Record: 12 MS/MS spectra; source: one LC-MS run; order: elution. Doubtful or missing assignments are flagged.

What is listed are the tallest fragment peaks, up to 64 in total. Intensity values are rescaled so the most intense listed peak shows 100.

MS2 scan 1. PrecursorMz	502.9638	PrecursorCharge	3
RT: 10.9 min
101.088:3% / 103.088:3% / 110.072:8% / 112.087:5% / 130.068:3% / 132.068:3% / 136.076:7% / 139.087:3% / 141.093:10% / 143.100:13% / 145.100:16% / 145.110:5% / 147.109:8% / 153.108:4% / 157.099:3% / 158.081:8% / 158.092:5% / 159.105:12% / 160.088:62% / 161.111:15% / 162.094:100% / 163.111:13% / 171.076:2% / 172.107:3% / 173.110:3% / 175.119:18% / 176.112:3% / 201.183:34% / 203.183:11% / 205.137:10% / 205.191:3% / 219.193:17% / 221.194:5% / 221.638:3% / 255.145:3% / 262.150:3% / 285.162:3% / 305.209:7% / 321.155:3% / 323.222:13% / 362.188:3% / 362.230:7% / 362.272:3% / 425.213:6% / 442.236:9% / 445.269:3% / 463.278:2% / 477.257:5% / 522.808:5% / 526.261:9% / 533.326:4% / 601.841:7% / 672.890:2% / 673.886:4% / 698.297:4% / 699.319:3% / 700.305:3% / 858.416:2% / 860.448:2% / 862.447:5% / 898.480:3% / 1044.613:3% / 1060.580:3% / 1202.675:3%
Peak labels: y1 (175.119), y7 (1044.613), y7 2+ (522.808), b1 (362.230), b2 (463.278), y1-NH3 (158.092), y2-NH3 (255.145), b2-H2O (445.269), R-NH3 immonium (112.087), whole tag (305.209)
Sequences that fit:
1. [+304.2054]-GTPGEK[+304.2054]GPR, probability 0.35

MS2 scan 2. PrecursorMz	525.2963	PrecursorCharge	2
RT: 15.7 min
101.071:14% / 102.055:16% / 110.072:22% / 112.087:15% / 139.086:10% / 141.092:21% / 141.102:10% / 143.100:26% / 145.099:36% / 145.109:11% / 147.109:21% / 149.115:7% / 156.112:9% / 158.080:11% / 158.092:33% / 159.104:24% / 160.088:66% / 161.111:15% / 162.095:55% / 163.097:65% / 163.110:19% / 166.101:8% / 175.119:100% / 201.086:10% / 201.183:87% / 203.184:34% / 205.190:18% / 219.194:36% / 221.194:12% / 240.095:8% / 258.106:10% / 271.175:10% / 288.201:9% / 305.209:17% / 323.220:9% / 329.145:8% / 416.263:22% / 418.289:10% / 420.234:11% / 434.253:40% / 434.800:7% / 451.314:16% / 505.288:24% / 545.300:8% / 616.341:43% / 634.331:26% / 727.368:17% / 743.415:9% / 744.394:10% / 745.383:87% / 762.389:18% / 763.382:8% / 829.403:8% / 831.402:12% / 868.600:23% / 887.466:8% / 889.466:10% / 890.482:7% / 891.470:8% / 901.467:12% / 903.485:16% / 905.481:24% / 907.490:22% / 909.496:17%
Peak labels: y1 (175.119), y2 (288.201), y4 (416.263), y5 (545.300), y6 (616.341), b1 (434.253), b2 (505.288), b3 (634.331), b5 (762.389), y1-NH3 (158.092), y2-NH3 (271.175), internal-AEG-H2O (240.095), internal-AEG (258.106), internal-AEGA (329.145), E immonium (102.055), R-NH3 immonium (112.087), whole tag (305.209)
Sequences that fit:
1. [+304.2054]-EAEGALR, probability 0.45
2. [+304.2054]-EAAEGLR, probability 0.10
More than one sequence is compatible with the scan.

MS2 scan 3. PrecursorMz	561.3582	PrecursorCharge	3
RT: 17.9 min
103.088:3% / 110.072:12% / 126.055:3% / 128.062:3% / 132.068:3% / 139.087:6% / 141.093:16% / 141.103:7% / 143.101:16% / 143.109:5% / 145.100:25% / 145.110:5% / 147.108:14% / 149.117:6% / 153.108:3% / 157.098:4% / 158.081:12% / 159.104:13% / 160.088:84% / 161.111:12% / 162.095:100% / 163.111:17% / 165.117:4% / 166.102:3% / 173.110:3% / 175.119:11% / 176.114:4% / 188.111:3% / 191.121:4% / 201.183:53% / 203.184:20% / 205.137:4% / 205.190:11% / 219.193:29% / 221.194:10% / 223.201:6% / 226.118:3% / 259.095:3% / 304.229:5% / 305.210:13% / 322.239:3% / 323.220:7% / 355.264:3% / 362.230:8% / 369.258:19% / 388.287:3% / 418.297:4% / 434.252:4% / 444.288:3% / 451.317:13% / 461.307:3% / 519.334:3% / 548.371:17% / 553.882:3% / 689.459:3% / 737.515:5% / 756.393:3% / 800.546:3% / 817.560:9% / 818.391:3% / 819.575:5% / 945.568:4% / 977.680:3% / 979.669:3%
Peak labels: no assignments
Sequences that fit: no peptide assigned

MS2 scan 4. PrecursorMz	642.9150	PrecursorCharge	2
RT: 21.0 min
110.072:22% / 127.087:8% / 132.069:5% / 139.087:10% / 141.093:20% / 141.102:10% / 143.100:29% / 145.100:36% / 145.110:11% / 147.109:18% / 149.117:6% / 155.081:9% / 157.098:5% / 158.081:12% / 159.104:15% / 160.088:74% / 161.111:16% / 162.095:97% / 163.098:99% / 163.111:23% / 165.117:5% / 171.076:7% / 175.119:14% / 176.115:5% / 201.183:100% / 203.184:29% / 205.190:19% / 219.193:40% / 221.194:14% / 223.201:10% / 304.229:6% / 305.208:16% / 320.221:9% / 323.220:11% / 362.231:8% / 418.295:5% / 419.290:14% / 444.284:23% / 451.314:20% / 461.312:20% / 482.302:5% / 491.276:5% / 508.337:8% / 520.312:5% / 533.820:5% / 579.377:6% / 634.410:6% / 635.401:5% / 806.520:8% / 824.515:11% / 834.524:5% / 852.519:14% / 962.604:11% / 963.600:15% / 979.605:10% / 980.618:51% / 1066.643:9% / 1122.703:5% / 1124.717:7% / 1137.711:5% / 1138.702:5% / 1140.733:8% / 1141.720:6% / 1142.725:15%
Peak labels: no assignments
Sequences that fit: unknown

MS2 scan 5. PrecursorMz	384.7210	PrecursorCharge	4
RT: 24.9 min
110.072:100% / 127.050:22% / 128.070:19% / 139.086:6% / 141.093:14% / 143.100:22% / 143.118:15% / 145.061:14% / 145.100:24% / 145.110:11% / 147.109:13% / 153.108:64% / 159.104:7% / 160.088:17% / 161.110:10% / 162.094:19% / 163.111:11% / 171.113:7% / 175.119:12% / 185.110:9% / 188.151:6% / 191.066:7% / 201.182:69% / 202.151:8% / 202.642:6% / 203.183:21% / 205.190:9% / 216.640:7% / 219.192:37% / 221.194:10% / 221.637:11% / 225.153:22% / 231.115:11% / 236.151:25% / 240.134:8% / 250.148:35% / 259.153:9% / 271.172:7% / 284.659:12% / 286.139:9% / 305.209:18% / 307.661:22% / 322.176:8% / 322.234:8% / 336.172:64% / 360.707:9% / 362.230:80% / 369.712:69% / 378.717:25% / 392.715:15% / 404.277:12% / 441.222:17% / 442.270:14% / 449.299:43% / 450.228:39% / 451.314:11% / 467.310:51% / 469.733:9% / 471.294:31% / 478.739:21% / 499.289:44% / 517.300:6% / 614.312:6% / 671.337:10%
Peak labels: no assignments
Sequences that fit: no reliable match

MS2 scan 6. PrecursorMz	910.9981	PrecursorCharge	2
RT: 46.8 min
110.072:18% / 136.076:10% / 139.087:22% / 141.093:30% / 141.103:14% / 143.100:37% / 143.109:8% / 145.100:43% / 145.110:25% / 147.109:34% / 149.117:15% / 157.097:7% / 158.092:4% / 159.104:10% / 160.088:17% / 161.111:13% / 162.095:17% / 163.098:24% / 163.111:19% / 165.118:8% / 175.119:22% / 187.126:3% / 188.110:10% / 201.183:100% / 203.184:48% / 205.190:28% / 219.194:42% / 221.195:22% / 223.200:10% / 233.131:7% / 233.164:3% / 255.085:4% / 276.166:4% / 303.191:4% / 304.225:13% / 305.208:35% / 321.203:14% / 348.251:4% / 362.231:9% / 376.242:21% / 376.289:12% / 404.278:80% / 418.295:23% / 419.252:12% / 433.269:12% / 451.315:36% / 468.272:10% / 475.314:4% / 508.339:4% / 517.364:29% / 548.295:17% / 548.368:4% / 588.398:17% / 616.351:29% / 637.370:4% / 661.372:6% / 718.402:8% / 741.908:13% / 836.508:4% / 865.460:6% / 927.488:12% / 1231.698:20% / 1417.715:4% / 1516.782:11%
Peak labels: y1 (451.315), y3 (637.370), y10 (1417.715), b1 (404.278), b2 (517.364), b3 (588.398), b5 (836.508), a1 (376.289), whole tag (305.208)
Sequences that fit:
1. [+304.2054]-VIATFTC[+57.0215]SGEK[+304.2054], probability 0.50

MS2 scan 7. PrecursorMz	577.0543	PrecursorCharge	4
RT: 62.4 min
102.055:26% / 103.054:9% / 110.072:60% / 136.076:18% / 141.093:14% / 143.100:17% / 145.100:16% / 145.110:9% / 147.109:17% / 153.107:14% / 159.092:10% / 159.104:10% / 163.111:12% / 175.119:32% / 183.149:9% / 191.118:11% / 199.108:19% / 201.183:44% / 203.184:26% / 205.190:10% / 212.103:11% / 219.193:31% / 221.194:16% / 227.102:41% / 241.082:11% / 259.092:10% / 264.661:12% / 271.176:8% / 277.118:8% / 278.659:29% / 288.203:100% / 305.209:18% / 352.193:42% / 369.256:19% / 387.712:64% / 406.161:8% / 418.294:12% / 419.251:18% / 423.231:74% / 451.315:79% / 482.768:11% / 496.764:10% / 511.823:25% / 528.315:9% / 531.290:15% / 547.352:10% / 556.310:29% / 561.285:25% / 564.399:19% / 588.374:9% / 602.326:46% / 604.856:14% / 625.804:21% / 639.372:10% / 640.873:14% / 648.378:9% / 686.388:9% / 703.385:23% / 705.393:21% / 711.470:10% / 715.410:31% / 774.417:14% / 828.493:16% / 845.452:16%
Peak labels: y1 (175.119), y2 (288.203), y4 (531.290), y5 (602.326), y6 (715.410), y7 (828.493), b2 (419.251), b3 (556.310), b3 2+ (278.659), b4 (703.385), b4 2+ (352.193), b5 (774.417), b5 2+ (387.712), b6 (845.452), b6 2+ (423.231), b7 2+ (496.764), b8 2+ (561.285), b9 2+ (625.804), y2-NH3 (271.176), a3 (528.315), internal-EP-CO (199.108), internal-EP (227.102), internal-EE-H2O (241.082), internal-EE (259.092), internal-FE (277.118), internal-FEE (406.161), E immonium (102.055), H immonium (110.072)
Sequences that fit:
1. [+304.2054]-GGHFAAFEEPELLAQDIR with an M+1 precursor, probability 0.90
Modifications: an iTRAQ 8-plex tag on the N-terminus

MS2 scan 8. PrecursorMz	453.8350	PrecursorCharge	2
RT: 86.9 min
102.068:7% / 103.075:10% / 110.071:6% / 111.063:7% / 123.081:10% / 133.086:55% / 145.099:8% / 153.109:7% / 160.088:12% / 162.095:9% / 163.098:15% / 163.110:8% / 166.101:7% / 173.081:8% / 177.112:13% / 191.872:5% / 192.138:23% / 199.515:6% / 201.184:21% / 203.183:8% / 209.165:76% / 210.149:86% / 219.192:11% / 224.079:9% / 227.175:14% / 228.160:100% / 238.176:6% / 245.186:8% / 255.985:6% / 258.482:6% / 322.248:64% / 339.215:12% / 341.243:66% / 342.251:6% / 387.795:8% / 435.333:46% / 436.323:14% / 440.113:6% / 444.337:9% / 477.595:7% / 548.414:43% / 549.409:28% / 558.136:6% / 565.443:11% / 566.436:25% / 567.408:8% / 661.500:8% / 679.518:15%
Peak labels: no assignments
Sequences that fit: not identified

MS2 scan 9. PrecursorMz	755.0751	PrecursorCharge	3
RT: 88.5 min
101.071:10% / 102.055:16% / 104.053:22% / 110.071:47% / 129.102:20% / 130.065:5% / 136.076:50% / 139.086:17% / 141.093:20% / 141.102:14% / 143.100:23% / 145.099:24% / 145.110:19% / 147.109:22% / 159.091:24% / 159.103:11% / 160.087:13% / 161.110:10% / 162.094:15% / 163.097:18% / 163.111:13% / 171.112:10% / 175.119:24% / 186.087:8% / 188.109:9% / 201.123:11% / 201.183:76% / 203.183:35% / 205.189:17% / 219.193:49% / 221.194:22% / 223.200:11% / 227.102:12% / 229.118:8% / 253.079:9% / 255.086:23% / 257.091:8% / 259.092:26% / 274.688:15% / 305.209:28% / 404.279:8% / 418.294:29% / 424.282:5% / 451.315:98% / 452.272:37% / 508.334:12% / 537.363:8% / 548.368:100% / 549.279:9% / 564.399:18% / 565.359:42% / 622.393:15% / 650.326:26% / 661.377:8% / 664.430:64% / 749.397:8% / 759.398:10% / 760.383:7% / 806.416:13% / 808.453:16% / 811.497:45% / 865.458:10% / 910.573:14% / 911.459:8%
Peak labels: y1 (451.315), y2 (548.368), y2 2+ (274.688), b2 (565.359), b3 (664.430), b4 (811.497), b5 (910.573), a1 (424.282), a2 (537.363), precursor-NH3 3+ (749.397), E immonium (102.055), whole tag (305.209)
Sequences that fit:
1. [+304.2054]-FLVFVANFDENDPK[+304.2054], probability 0.75

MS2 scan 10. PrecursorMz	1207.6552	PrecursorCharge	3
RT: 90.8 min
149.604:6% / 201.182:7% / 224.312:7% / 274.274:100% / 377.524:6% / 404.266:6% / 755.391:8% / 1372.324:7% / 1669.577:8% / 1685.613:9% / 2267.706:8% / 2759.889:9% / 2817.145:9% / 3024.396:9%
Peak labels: no assignments
Sequences that fit: no peptide assigned

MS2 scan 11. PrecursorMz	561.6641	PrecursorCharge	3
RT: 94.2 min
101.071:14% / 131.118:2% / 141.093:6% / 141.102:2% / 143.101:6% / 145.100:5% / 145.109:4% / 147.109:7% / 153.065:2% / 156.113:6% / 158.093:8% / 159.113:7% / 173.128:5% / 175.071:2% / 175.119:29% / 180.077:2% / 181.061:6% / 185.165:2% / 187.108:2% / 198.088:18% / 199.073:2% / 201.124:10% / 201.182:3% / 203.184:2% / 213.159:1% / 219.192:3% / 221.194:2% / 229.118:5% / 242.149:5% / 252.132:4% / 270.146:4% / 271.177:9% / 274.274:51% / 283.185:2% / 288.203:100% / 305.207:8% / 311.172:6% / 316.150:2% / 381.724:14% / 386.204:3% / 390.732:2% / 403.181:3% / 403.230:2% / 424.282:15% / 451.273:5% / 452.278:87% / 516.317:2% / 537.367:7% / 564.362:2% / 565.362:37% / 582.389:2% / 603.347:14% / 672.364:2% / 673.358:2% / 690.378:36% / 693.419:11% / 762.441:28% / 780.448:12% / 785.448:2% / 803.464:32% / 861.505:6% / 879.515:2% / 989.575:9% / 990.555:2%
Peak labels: no assignments
Sequences that fit: no confident match

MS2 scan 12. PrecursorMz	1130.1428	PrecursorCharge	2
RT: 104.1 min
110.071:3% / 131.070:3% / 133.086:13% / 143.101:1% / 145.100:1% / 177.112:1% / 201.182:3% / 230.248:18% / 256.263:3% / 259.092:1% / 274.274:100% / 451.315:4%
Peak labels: no assignments
Sequences that fit: unidentified

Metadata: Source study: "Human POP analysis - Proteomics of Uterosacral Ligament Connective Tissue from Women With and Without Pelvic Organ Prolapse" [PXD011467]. Species sampled: Homo sapiens. The study looks for proteins that differ in uterosacral ligament connective tissue between women with pelvic organ prolapse and control women. Tissue from four prolapse patients and four controls was labelled with iTRAQ, and the labelled samples were pooled and analysed together; candidates were checked by western blot. Sample details: material: uterosacral ligament connective tissue. Proteolytic enzyme: trypsin. The instrument in this experiment was Q Exactive.